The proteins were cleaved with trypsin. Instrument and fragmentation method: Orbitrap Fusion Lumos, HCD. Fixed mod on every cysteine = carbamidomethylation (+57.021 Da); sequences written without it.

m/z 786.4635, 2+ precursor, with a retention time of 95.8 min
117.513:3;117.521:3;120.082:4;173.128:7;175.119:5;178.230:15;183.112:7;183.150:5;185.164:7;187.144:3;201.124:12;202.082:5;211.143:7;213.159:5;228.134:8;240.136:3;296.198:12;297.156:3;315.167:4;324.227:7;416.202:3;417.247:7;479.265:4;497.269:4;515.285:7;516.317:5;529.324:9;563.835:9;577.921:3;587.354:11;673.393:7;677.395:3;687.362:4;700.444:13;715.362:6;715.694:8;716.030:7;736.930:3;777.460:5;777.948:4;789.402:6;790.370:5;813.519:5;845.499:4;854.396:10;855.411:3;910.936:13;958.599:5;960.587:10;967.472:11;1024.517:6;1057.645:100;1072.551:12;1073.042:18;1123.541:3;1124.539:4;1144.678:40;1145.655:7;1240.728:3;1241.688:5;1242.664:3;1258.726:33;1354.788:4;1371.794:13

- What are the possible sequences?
  VTLNSPFLLAVLER
Estimated probability: 99%

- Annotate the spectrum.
  immonium F at 120.082, a2 at 173.128, y1 at 175.119, b2-18 at 183.112, internal-VL-28 at 185.164, b2 at 201.124, internal-NS at 202.082, internal-VL at 213.159, internal-LN at 228.134, b3-18 at 296.198, internal-LNS-18 at 297.156, internal-LNS at 315.167, y3 at 417.247, b5-18 at 497.269, b5 at 515.285, y4 at 516.317, y9^2 at 529.324, y10-18^2 at 563.835, y5 at 587.354, y12-18^2 at 677.395, y6 at 700.444, y13^2 at 736.930, parent-18^2 at 777.460, parent-17^2 at 777.948, y7 at 813.519, y8 at 960.587, y9 at 1057.645, y10 at 1144.678, y11-17 at 1241.688, y11 at 1258.726, y12-17 at 1354.788, y12 at 1371.794

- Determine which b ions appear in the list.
  b2 and b5.

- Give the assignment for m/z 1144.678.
  The peak at m/z 1144.678 belongs to y10, i.e. the last 10 residues (SPFLLAVLER), charge 1+.